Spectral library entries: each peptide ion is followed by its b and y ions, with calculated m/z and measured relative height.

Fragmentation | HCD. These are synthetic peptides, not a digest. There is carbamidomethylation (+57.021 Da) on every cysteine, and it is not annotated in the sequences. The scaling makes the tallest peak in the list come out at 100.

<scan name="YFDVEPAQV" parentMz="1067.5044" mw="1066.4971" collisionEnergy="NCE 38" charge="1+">
<productMz>246.145 311.139 317.182 414.235 426.166</productMz>
<int>28.7 39.3 11.7 30.7 100.0</int>
<label>"y2" "b2" "y3" "y4" "b3"</label>
</scan>

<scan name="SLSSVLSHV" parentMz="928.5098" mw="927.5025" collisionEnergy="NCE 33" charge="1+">
<productMz>201.123 255.145 288.155 342.177 375.187 455.261 474.256 554.330 587.340 641.362 674.372 728.394 811.431 841.478</productMz>
<int>23.9 100.0 10.6 68.8 9.3 40.2 13.6 6.0 6.0 7.6 5.9 9.8 12.4 1.3</int>
<label>"b2" "y2" "b3" "y3" "b4" "y4" "b5" "y5" "b6" "y6" "b7" "y7" "b8" "y8"</label>
</scan>

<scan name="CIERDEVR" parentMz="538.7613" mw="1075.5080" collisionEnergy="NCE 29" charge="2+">
<productMz>175.119 274.122 274.187 337.683 402.171 403.230 458.746 518.257 559.266 674.293 803.335 902.404</productMz>
<int>37.9 7.0 100.0 21.9 5.0 24.0 1.4 10.6 5.8 29.5 88.5 22.5</int>
<label>"y1" "b2" "y2" "y5^2" "b6^2" "y3" "y7^2" "y4" "b4" "b5" "b6" "b7"</label>
</scan>

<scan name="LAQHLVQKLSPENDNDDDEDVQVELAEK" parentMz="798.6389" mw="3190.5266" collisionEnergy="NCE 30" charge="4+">
<productMz>147.113 185.128 276.155 313.187 347.193 408.727 450.246 458.261 460.277 516.322 559.838 563.330 589.319 601.639 662.398 672.885 688.388 729.907 759.680 787.420 790.457 792.703 816.446 844.442 901.955 915.515 918.552 959.469 960.456 1016.982 1030.542 1081.503 1118.668 1139.017 1188.551 1252.580 1274.611</productMz>
<int>17.6 9.4 18.1 3.3 28.1 9.2 10.8 8.0 30.4 10.5 25.4 19.7 48.9 3.6 22.1 13.9 75.1 7.2 3.8 17.8 13.0 6.8 80.3 15.0 23.5 19.5 11.5 45.6 18.4 43.9 22.6 8.8 18.9 100.0 9.8 8.9 3.4</int>
<label>"y1" "b2" "y2" "b3" "y3" "y7^2" "b4" "y8^2" "y4" "b9^2" "b10^2" "b5" "y5" "b16^3" "b6" "b12^2" "y6" "b13^2" "b20^3" "b14^2" "b7" "b21^3" "y7" "b15^2" "b16^2" "y8" "b8" "b17^2" "y25^3" "b18^2" "y9" "b19^2" "b10" "b20^2" "b21^2" "b22^2" "y11"</label>
</scan>

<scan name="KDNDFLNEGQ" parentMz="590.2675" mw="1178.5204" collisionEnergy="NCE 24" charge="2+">
<productMz>147.076 204.098 244.129 333.140 358.172 367.179 424.201 447.183 473.199 488.722 517.233 560.267 620.267 707.336 733.352 847.394 976.437 1033.458 1051.433</productMz>
<int>100.0 99.7 3.9 24.4 7.1 3.4 3.5 55.8 24.5 15.5 13.8 29.2 36.7 8.0 92.1 42.1 68.8 53.3 1.6</int>
<label>"y1" "y2" "b2" "y3" "b3" "b6^2" "b7^2" "y4" "b4" "b8^2" "b9^2" "y5" "b5" "y6" "b6" "b7" "b8" "b9" "y9"</label>
</scan>

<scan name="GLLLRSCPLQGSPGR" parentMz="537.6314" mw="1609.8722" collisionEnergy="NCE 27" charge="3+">
<productMz>165.100 171.113 175.119 232.140 237.127 284.197 301.156 329.193 400.726 406.225 416.225 449.252 473.247 505.794 553.382 569.824 598.334 601.305 607.807 640.414 641.850 664.349 714.389 718.888 720.891 800.445 811.442 897.497 1010.582</productMz>
<int>1.4 11.7 3.3 1.3 3.1 9.5 3.4 11.8 10.1 13.1 7.6 26.2 98.6 9.3 4.3 4.0 1.2 100.0 13.3 2.6 1.0 35.8 7.0 5.7 47.3 44.0 9.6 4.7 17.9</int>
<label>"y3^2" "b2" "y1" "y2" "y5^2" "b3" "y6^2" "y3" "b7^2" "y8^2" "y4" "b8^2" "y5" "b9^2" "b5" "b10^2" "b11^2" "y6" "y11^2" "b6" "b12^2" "y12^2" "y7" "b14^2" "y13^2" "b7" "y8" "b8" "b9"</label>
</scan>

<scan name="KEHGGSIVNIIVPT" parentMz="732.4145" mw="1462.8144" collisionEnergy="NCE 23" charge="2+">
<productMz>120.066 217.118 316.187 395.204 429.271 461.741 518.283 542.355 574.825 624.359 672.885 709.363 808.431 922.474 1035.558 1148.642 1247.711</productMz>
<int>0.7 100.0 13.2 0.6 0.3 4.7 32.4 0.3 55.5 97.9 3.7 1.1 2.2 1.7 5.2 11.3 47.4</int>
<label>"y1" "y2" "y3" "b3" "y4" "b9^2" "b10^2" "y5" "b11^2" "b12^2" "b13^2" "b7" "b8" "b9" "b10" "b11" "b12"</label>
</scan>

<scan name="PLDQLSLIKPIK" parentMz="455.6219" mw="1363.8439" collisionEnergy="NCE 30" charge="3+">
<productMz>147.113 211.144 260.197 326.171 356.260 357.250 454.230 485.345 567.314 577.861 598.429 634.403 654.346 711.513 767.430 798.545 880.514 911.629</productMz>
<int>50.0 37.9 6.6 23.0 8.3 100.0 68.8 40.9 27.7 37.1 43.8 31.2 24.8 32.5 7.6 52.0 7.0 17.3</int>
<label>"y1" "b2" "y2" "b3" "y6^2" "y3" "b4" "y4" "b5" "y10^2" "y5" "y11^2" "b6" "y6" "b7" "y7" "b8" "y8"</label>
</scan>

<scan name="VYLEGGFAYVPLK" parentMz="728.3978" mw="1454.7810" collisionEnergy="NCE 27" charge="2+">
<productMz>147.113 260.197 263.139 357.250 376.223 456.318 505.266 540.790 562.287 597.332 619.381 678.864 690.419 766.377 894.508 951.530 1000.477 1080.572 1099.546 1193.656 1356.720</productMz>
<int>5.4 2.9 100.0 81.3 24.1 15.6 8.5 1.0 1.2 13.7 9.3 4.7 18.2 2.7 19.8 87.3 5.7 74.6 5.1 72.9 5.8</int>
<label>"y1" "y2" "b2" "y3" "b3" "y4" "b4" "y10^2" "b5" "y11^2" "y5" "y12^2" "y6" "b7" "y8" "y9" "b9" "y10" "b10" "y11" "y12"</label>
</scan>

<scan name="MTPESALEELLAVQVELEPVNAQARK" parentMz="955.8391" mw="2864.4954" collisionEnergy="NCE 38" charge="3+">
<productMz>147.113 233.095 303.214 344.198 374.251 393.733 442.259 459.191 502.310 506.780 573.347 617.260 627.844 687.390 730.344 741.407 786.458 883.511 988.429 1012.553 1101.513 1125.637 1254.680 1353.749 1481.807 1580.875 1651.913 1764.997</productMz>
<int>2.2 10.5 2.4 1.3 4.2 1.1 13.4 1.3 5.0 1.5 8.5 1.1 1.9 14.5 1.0 1.8 4.6 100.0 1.8 27.5 1.2 23.0 31.3 24.0 19.7 10.7 10.8 3.4</int>
<label>"y1" "b2" "y2" "y6^2" "y3" "y7^2" "y8^2" "b4" "y4" "y9^2" "y5" "b6" "y11^2" "y6" "b7" "y13^2" "y7" "y8" "b9" "y9" "b10" "y10" "y11" "y12" "y13" "y14" "y15" "y16"</label>
</scan>

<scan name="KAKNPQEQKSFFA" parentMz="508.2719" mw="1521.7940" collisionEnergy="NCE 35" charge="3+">
<productMz>200.139 237.123 270.169 300.163 328.234 334.198 384.192 398.719 442.277 462.749 492.743 526.796 541.269 570.312 599.319 643.846 662.338 667.389 697.857 717.380 727.377 796.431 856.420 924.490 1081.531</productMz>
<int>58.0 100.0 47.8 2.2 11.3 7.2 4.0 7.7 14.3 7.9 3.0 11.3 25.2 17.6 18.3 25.4 12.7 2.9 19.1 6.8 14.2 6.5 12.9 8.7 9.3</int>
<label>"b2" "y2" "b5^2" "y5^2" "b3" "b6^2" "y3" "b7^2" "b4" "b8^2" "y8^2" "b9^2" "y9^2" "b10^2" "y5" "b11^2" "y11^2" "b6" "y12^2" "b12^2" "y6" "b7" "y7" "b8" "y9"</label>
</scan>

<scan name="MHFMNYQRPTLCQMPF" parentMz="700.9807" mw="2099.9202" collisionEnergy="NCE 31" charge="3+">
<productMz>166.086 263.139 269.107 394.180 416.175 547.216 554.744 653.795 661.258 710.337 720.842 777.863 790.352 824.322 854.381 919.901 952.380 1108.482 1306.582 1419.666 1440.676 1579.697 1707.755</productMz>
<int>1.4 100.0 41.2 3.6 20.7 3.2 2.3 6.2 3.1 8.9 0.4 0.4 11.2 2.7 14.7 1.3 1.8 4.0 0.7 1.1 4.3 0.8 0.5</int>
<label>"y1" "y2" "b2" "y3" "b3" "b4" "b8^2" "b10^2" "b5" "b11^2" "y11^2" "y12^2" "b12^2" "b6" "b13^2" "b14^2" "b7" "b8" "b10" "b11" "y11" "b12" "b13"</label>
</scan>

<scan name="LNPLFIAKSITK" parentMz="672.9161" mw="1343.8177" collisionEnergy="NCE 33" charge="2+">
<productMz>147.113 228.134 248.160 325.187 361.245 380.750 438.271 448.277 449.281 454.284 510.826 559.353 576.372 585.340 616.374 647.409 698.424 760.493 769.461 907.561 984.588 1020.645 1097.672 1117.698 1198.719 1231.741</productMz>
<int>6.3 30.8 8.8 11.6 2.1 0.5 4.5 9.6 1.2 9.7 6.8 100.0 9.4 3.6 10.2 24.2 1.3 26.2 0.5 51.1 1.3 10.1 0.3 31.2 0.4 0.4</int>
<label>"y1" "b2" "y2" "b3" "y3" "y7^2" "b4" "y4" "b8^2" "y8^2" "y9^2" "y10^2" "y5" "b5" "y11^2" "y6" "b6" "y7" "b7" "y8" "b9" "y9" "b10" "y10" "b11" "y11"</label>
</scan>